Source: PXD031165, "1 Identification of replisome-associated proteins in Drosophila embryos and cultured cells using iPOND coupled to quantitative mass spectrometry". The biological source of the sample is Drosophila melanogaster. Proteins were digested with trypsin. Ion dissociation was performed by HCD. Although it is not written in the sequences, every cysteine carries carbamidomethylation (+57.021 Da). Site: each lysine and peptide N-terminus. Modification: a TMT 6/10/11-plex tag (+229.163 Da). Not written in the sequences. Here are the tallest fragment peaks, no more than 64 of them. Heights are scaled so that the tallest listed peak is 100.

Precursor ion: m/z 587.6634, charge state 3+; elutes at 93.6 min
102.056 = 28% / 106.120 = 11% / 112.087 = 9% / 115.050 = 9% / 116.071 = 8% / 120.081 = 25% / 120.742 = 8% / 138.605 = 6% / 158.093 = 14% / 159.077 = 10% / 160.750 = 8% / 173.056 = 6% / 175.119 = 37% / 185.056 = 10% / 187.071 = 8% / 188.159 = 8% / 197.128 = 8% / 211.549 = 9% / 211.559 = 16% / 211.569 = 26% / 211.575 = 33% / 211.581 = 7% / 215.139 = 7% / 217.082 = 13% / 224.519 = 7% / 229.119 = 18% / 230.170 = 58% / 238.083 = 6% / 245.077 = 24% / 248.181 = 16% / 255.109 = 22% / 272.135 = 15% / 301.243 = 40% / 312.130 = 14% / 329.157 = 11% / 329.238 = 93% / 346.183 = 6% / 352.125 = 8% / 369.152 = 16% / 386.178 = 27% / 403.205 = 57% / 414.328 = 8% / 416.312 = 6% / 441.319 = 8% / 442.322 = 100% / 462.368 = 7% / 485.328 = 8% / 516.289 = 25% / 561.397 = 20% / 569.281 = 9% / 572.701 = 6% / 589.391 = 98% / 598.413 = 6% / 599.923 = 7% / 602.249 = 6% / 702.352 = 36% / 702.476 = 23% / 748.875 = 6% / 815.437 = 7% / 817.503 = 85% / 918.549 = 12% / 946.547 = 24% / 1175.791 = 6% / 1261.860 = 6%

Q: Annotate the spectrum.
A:
| m/z | ion |
|---|---|
| 102.056 | immonium E |
| 112.087 | immonium R-NH3 |
| 115.050 | internal GG |
| 120.081 | immonium F |
| 158.093 | y1-NH3 |
| 159.077 | internal DA-CO |
| 175.119 | y1 |
| 187.071 | internal DA |
| 217.082 | internal DE-CO |
| 229.119 | internal ID |
| 230.170 | cleaved tag |
| 245.077 | internal DE |
| 272.135 | y2-NH3 |
| 301.243 | a1 |
| 329.157 | y3-NH3 |
| 329.238 | b1 |
| 346.183 | y3 |
| 386.178 | y4-NH3 |
| 403.205 | y4 |
| 414.328 | a2 |
| 442.322 | b2 |
| 516.289 | y5 |
| 561.397 | a3 |
| 589.391 | b3 |
| 702.352 | y7 |
| 702.476 | b4 |
| 815.437 | y8 |
| 817.503 | b5 |
| 918.549 | a6 |
| 946.547 | b6 |

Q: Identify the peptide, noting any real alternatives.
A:
#1 VLFIDEIDAIGGNR (99%)

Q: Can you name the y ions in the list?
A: y1, y3, y4, y5, y7 and y8.